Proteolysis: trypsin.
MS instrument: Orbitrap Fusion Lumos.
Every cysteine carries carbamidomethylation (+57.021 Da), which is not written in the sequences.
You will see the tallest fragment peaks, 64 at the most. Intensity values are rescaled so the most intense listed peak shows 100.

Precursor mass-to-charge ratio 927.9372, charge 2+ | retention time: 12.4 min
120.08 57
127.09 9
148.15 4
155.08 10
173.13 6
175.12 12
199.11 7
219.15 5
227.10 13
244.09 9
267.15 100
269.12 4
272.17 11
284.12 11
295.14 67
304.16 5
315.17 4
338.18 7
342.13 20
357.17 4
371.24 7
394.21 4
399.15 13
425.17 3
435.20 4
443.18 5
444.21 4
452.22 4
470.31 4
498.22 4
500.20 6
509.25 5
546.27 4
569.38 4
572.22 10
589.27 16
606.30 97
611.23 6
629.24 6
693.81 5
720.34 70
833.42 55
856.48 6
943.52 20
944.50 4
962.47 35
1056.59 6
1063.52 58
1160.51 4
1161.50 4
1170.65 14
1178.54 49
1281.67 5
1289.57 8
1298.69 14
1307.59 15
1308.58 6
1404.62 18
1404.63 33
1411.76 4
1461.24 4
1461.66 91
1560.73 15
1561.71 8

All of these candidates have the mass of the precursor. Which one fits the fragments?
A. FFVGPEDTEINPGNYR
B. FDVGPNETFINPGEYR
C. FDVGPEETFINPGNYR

Answer: A
The number of matched b and y ions is 16 for A, 2 for B and 7 for C.

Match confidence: 0.99
Fragment matches: 175.12 -> y(1), 338.18 -> y(2), 452.22 -> y(3), 509.25 -> y(4), 606.30 -> y(5), 720.34 -> y(6), 833.42 -> y(7), 962.47 -> y(8), 1063.52 -> y(9), 1178.54 -> y(10), 1307.59 -> y(11), 1404.63 -> y(12), 1461.66 -> y(13), 1560.73 -> y(14), 295.14 -> b(2), 394.21 -> b(3), 435.20 -> y(3)-NH3, 589.27 -> y(5)-NH3, 1289.57 -> y(11)-H2O, 693.81 -> y(12)-H2O^2, 267.15 -> a(2), 127.09 -> int(GP-CO), 155.08 -> int(GP), 199.11 -> int(PE-CO), 227.10 -> int(PE), 269.12 -> int(NPG), 284.12 -> int(GPE), 304.16 -> int(FVG), 342.13 -> int(PED), 357.17 -> int(EIN), 399.15 -> int(GPED), 443.18 -> int(PEDT), 572.22 -> int(PEDTE), 120.08 -> imm F